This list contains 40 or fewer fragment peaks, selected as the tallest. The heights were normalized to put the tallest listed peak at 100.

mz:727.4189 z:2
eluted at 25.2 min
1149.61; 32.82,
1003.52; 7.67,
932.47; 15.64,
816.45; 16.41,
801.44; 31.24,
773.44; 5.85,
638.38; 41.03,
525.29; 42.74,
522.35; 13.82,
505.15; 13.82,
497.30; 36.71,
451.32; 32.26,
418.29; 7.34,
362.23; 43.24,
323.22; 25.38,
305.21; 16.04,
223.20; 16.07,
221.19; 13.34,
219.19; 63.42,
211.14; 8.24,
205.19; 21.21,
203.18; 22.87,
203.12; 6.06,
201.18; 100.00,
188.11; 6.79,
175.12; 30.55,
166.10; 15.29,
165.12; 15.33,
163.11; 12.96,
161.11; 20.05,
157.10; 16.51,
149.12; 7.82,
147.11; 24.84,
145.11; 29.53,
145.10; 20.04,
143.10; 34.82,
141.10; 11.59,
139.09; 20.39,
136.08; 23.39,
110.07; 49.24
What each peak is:
* 451.32 = y1+
* 522.35 = y2+
* 816.45 = y4+
* 362.23 = b1+
* 525.29 = b2+
* 638.38 = b3+
* 801.44 = b4+
* 932.47 = b5+
* 1003.52 = b6+
* 497.30 = a2+
* 136.08 = immonium Y
* 305.21 = intact tag
Peptide: (itraq8)-GYIYMAK(itraq8), 0.99
Molecular formula: C54[13C]14H108N14[15N]2O16S | Share of listed intensity explained: 33% | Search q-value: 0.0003 | Protein's organism: Ctenopharyngodon idella | Order taken from the database: none

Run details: The proteins underwent trypsin digestion. Recorded on Q Exactive.